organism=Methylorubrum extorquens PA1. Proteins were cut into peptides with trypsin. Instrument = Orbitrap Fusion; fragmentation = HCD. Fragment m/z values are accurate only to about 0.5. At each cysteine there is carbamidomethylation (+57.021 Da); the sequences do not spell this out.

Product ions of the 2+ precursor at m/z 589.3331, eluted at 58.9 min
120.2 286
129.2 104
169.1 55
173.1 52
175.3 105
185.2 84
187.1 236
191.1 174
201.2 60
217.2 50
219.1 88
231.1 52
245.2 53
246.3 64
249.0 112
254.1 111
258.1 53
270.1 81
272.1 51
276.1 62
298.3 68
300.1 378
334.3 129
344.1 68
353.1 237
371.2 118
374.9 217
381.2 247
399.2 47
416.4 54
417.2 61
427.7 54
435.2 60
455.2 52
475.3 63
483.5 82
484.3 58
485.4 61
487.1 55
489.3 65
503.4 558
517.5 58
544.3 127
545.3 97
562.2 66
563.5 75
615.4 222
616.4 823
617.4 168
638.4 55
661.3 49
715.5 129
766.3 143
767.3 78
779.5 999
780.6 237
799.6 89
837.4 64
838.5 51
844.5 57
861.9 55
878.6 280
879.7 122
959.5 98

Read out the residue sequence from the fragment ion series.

Precursor: m/z 589.3331; charge: 2+; neutral mass: 1176.652 Da.

Stepping through the y ions from the C-terminus, beginning from water plus a proton (19.018):
y1 175.3: +156.3 = R
y2 276.1: +100.8 = T
y4 503.4: +227.3 = a gap consistent with A + R, or K/Q + V, or L/I + N
y5 616.4: +113.0 = L/I
y6 779.5: +163.1 = Y
y7 878.6: +99.1 = V
Between the last y ion and the whole peptide (MH+): 299.1 = a gap consistent with L/I + W

From the N-terminus, the b series, with one proton (1.007) as its origin:
b 187.1: +186.1 = a gap consistent with W, or A + D, or E + G, or S + V
b 300.1: +113.0 = L/I
b 399.2: +99.1 = V
b 562.2: +163.0 = Y

Reading, N- to C-terminus: {186.1}LVYL{227.3}TR (unresolved stretches are given as masses). Mass does not tell L from I, so L stands for either.

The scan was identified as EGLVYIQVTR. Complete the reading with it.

EG accounts for the 186.1 gap (calc. 186.064).
QV accounts for the 227.3 gap (calc. 227.127).
Whole peptide: calculated 1176.650 Da, measured 1176.652.

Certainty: high, 99%
Assignments: 169.1 -> b2-H2O+, 175.3 -> y1+, 187.1 -> b2+, 258.1 -> y2-H2O+, 276.1 -> y2+, 300.1 -> b3+, 371.2 -> a4+, 381.2 -> b4-H2O+, 399.2 -> b4+, 485.4 -> y4-H2O+, 503.4 -> y4+, 544.3 -> b5-H2O+, 562.2 -> b5+, 616.4 -> y5+, 617.4 -> y5+ 13C, 779.5 -> y6+, 780.6 -> y6+ 13C, 878.6 -> y7+, 879.7 -> y7+ 13C